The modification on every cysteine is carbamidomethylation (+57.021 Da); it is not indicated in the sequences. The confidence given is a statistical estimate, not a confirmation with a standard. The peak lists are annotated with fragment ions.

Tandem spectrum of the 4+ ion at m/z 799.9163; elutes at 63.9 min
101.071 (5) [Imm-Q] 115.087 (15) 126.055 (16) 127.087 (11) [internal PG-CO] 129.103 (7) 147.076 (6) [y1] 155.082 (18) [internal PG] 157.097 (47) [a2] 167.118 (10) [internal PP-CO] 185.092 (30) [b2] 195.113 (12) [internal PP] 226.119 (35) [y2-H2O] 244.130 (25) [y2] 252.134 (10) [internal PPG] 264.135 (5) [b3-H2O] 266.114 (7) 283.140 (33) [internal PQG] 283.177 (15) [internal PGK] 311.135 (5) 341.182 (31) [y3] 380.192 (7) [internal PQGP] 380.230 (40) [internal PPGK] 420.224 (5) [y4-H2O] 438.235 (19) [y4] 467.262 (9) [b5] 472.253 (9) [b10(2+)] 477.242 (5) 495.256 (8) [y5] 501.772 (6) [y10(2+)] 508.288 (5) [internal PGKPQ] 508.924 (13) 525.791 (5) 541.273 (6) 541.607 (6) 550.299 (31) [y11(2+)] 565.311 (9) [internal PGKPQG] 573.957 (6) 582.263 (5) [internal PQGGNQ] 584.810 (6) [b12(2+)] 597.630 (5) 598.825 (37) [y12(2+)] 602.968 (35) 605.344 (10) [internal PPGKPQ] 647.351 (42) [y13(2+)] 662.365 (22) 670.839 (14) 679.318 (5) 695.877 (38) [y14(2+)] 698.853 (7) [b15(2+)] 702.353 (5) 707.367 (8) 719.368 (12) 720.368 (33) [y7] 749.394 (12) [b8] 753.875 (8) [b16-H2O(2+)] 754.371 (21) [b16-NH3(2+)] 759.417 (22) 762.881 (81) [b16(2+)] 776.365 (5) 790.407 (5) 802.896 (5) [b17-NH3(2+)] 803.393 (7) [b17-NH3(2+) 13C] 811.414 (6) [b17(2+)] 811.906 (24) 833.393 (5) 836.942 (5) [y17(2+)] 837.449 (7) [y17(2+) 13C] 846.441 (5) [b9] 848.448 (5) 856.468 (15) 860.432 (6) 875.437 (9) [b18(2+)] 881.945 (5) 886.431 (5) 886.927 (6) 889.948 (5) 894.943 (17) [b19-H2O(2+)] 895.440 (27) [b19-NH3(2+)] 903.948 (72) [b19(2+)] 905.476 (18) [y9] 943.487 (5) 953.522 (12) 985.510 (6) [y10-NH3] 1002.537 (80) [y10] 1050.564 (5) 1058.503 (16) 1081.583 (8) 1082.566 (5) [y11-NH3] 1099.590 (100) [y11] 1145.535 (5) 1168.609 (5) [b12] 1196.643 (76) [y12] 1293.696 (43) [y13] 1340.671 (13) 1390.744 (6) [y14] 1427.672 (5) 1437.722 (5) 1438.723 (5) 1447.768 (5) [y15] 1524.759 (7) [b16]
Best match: SPPGKPQGPPPQGGNQPQGPPPPPGKPQGPPPQ - 0.99
Modified residues: none; Calculated monoisotopic mass: 3195.6214 Da; Precursor mass error: +4.6 ppm; Explained intensity: 77%; Cleavages seen: 22 of 32; Neutral mass: 3195.636 Da

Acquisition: organism=Homo sapiens. The fragmentation method was HCD.